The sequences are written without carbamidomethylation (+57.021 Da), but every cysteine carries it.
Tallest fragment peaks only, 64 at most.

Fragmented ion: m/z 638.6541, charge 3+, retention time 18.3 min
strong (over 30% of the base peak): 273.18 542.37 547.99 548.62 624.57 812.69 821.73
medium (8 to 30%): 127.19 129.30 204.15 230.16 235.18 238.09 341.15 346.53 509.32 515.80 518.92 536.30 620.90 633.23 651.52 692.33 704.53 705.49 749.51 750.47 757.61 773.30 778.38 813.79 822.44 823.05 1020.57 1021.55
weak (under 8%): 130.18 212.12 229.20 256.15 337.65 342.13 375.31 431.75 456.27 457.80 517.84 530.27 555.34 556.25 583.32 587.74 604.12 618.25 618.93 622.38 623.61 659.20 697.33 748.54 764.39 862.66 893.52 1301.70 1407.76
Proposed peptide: TK(+43.01)PHCNIGTIGHVDHGK
Reliability: 50%
Other contenders: (+43.01)-TKPHCNIGTIGHVDHGK - 30%; another sequence or form - 20%
These differ only in where the modification sits.
Neutral mass: 1912.940 Da
Peak assignments (first sequence):
ion	m/z
y2	204.15
y3	341.15
y4	456.27
y5	555.34
y6	692.33
y7	749.51
y7(2+)	375.31
y8(2+)	431.75
y10	1020.57
y12(2+)	624.57
y13	1407.76
y13(2+)	704.53
y14(2+)	773.30
y14(3+)	515.80
y15(2+)	821.73
y15(3+)	547.99
b2	273.18
b10(2+)	583.32
y15-H2O(2+)	812.69
b2-NH3	256.15
b9-H2O(2+)	517.84
b14-H2O(2+)	778.38
y7 13C	750.47
y10 13C	1021.55

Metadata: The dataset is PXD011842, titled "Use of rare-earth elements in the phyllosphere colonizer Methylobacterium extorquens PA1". Origin (species): Methylorubrum extorquens PA1. Sample conditions: strain: PA1; material: bacterial cells. Proteins were subjected to digestion with trypsin. Setup: Orbitrap Fusion, HCD. Fragments were measured at unit resolution, so match them within 0.5 m/z.